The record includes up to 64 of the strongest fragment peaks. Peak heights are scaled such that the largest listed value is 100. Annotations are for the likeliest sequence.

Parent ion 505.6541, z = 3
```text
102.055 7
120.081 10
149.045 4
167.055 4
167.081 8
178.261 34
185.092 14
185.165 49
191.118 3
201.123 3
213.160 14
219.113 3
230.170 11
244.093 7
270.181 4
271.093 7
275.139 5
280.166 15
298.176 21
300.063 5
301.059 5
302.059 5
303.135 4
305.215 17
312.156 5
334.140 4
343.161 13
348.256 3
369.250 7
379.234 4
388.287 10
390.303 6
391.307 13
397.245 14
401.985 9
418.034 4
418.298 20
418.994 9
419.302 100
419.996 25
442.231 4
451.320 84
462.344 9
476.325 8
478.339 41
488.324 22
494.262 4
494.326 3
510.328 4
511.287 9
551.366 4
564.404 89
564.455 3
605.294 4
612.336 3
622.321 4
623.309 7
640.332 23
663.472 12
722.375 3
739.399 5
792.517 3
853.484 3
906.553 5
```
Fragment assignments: 564.404 y2, 451.320 y1, 185.165 a2, 640.332 PSIVNE internal, 298.176 LPS internal, 305.215 tag ion, 280.166 LPS-H2O internal, 213.160 b2, 397.245 b4, 343.161 VNE internal, 663.472 y3, 511.287 PSIVN internal, 102.055 immonium E, 369.250 a4, 906.553 y5, 510.328 b5, 442.231 VNEV internal, 379.234 b4-H2O, 792.517 y4
Best hit: VLPSIVNEVLK[TMTpro] - confident
Mods: a TMTpro tag on K11
Calculated mass: 1513.9404 Da
Bonds covered: 8 of 10
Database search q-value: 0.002
Source protein: Prohibitin-2 (Phb2, O35129)
Observed mass: 1513.940 Da
Residues the ladder does not order: V1-L2, P3-S4

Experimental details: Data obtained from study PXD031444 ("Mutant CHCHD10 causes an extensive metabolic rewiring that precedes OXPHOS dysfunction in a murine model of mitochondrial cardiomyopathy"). The biological material was derived from Mus musculus. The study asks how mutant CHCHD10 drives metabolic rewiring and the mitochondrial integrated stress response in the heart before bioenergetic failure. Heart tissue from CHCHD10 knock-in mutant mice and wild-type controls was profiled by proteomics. Recorded for this sample: material: heart. Digested with trypsin. The mass spectrometer used was Orbitrap Fusion Lumos, with HCD as the fragmentation method.